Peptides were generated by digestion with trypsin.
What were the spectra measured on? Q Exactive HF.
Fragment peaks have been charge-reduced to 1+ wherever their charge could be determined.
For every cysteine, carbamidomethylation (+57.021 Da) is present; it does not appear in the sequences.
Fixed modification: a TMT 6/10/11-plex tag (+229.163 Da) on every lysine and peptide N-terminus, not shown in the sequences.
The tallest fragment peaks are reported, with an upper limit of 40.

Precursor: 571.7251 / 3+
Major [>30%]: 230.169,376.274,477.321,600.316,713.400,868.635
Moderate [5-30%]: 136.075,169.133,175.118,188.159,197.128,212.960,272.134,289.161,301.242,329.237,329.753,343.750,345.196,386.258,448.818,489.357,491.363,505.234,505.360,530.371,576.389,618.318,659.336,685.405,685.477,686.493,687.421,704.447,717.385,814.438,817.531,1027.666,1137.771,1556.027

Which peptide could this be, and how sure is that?
VKPLLQVTK (99%)

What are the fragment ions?
m/z 376.274: y1 +K
m/z 477.321: y2 +T
m/z 576.389: y3 +V
m/z 704.447: y4 +Q
m/z 817.531: y5 +L
m/z 1027.666: y7 +PL
m/z 329.237: b1 +V
m/z 686.493: b2 +K
m/z 343.750: b2^2
m/z 448.818: b4^2 +PL
m/z 505.360: b5^2 +L
m/z 1137.771: b6 +Q
m/z 687.421: y4-17
m/z 301.242: a1
m/z 230.169: intact tag

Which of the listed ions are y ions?
y1, y2, y3, y4, y5 and y7.